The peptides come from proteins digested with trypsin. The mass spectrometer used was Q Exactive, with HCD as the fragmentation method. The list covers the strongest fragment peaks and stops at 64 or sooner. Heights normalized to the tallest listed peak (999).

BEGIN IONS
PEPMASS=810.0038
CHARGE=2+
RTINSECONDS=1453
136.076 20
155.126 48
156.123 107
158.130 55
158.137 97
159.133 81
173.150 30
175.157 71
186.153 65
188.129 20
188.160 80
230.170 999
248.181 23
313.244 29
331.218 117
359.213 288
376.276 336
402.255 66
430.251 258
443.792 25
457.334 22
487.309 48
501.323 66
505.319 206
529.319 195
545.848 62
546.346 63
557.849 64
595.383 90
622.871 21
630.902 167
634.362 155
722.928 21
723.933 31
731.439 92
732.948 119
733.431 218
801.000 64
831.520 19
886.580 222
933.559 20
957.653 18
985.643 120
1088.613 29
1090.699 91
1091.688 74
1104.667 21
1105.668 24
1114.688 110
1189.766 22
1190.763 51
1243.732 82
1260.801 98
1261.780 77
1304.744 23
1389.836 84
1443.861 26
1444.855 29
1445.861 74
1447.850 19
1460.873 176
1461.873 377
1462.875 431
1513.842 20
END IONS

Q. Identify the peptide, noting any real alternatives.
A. (+229.16)-EAVK(+229.16)VEEK(+229.16) (secure, 99%)

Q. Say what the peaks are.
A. cleaved tag = 230.170, a1 = 331.218, b1 = 359.213, y1 = 376.276, a2 = 402.255, b2 = 430.251, b4++ = 443.792, VK(+229.16) internal = 457.334, y2-H2O = 487.309, a3 = 501.323, y2 = 505.319, b3 = 529.319, y5++ = 545.848, y5++ 13C = 546.346, b6++ = 557.849, y6++ = 595.383, y7++ = 630.902, y3 = 634.362, y4 = 733.431, p-H2O++ = 801.000, b4 = 886.580, a5 = 957.653, b5 = 985.643, y5 = 1090.699, b6 = 1114.688, y6 = 1189.766, b7 = 1243.732, y7 = 1260.801

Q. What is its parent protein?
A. Protein 4.1 (Epb41, P48193), residues 584 to 591.

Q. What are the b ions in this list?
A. b1, b2, b3, b4, b5, b6 and b7.

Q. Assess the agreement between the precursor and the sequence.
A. The m/z calculates to 810.0028, so the error is +1.3 ppm.

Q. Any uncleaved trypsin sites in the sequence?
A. 1, C-terminal to K4.